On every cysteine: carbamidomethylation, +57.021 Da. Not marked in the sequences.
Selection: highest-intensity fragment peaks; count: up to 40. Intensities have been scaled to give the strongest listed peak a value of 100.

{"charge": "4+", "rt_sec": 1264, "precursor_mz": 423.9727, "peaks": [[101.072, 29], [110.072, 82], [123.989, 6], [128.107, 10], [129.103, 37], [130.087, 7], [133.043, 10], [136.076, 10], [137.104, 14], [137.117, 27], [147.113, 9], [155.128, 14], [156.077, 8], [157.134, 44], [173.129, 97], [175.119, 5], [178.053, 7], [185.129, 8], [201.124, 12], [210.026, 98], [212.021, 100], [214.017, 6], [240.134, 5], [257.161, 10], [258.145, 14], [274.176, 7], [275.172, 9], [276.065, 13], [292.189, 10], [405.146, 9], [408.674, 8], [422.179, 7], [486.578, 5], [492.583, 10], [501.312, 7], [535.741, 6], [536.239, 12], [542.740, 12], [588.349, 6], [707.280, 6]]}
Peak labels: y(1) (155.128), y(2) (292.189), y(6)+++ (257.161), b(2) (201.124), y(1)-H2O (137.117), y(2)-H2O (274.176), a(2) (173.129), immonium Q (101.072), immonium H (110.072)
Top hit: TVQGSGHQEHINIHK[Label:13C(6)15N(2)] (40%)
Measured neutral mass: 1691.862 Da

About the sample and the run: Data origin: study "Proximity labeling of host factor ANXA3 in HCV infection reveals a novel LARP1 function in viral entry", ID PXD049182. The proteins underwent trypsin digestion. Precursors were fragmented using HCD; instrument: Q Exactive.